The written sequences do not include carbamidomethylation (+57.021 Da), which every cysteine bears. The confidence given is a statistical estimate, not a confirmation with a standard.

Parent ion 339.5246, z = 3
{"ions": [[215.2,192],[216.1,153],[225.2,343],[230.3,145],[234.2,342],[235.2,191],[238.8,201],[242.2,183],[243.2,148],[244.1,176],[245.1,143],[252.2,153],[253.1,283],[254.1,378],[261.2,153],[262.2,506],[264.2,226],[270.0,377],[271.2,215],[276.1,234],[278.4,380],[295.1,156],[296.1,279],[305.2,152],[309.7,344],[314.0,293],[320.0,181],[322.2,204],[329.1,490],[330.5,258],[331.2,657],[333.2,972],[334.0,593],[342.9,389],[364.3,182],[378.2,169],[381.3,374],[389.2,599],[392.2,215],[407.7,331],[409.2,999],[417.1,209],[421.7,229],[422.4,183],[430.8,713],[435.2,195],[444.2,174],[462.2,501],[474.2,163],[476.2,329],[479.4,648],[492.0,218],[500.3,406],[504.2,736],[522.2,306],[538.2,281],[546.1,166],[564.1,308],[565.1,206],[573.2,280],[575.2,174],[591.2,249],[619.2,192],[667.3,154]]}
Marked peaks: y2 (262.2) | y3 (333.2) | y4 (462.2) | y5 (591.2) | y7 2+ (430.8) | b4 2+ (278.4) | b5 2+ (342.9) | b6 2+ (378.2) | y5 2+ or b2-NH3 (296.1) | b7 2+ or y7-H2O 2+ (421.7)
Likeliest peptide: RRIEEASR
Confidence: almost certain, 99%
Competing matches: none
Elemental formula: C40H73N17O14
Error: -0.3 ppm
Backbone bonds with an ion: 5 of 7
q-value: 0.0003
Protein: Uncharacterized protein YxjG (yxjG, P42318)
Protein positions: 326-333
Protein's organism: Bacillus subtilis
Order not fixed by the main ion series: R2-I3, S7-R8

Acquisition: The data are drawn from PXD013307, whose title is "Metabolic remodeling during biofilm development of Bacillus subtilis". The sample under study is from Bacillus subtilis subsp. subtilis NCIB 3610 = ATCC 6051 = DSM 10. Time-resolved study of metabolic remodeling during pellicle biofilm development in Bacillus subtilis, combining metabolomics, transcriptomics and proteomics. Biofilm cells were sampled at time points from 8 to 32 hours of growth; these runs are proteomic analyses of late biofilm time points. Sample conditions: strain: NCIB 3610; material: pellicle biofilm cells; time: 28 h. The proteins had been digested by trypsin. Peptide fragmentation: HCD. Fragments were measured at unit resolution, so match them within 0.5 m/z.